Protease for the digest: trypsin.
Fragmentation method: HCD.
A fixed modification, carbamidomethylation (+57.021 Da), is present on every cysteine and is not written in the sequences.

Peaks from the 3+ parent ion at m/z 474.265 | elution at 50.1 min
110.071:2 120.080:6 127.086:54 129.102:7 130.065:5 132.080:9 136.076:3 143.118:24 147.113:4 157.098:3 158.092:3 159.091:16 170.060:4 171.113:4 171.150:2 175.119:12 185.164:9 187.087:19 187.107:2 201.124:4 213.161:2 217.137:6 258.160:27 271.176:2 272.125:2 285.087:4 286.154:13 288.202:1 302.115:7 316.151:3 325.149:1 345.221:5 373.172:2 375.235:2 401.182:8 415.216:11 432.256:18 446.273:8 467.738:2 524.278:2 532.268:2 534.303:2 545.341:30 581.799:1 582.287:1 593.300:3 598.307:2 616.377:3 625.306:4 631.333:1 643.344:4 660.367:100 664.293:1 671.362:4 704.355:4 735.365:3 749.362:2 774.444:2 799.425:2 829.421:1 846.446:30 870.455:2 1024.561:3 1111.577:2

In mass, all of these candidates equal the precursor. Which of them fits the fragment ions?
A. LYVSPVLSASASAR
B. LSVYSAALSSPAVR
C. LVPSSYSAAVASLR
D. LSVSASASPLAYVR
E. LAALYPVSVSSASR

Candidate C.

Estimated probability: 0.99
Peak annotations: 136.076 [immonium Y], 158.092 [y1-NH3], 175.119 [y1], 185.164 [a2], 213.161 [b2], 271.176 [y2-NH3], 288.202 [y2], 375.235 [y3], 446.273 [y4], 545.341 [y5], 616.377 [y6], 774.444 [y8], 1111.577 [y11]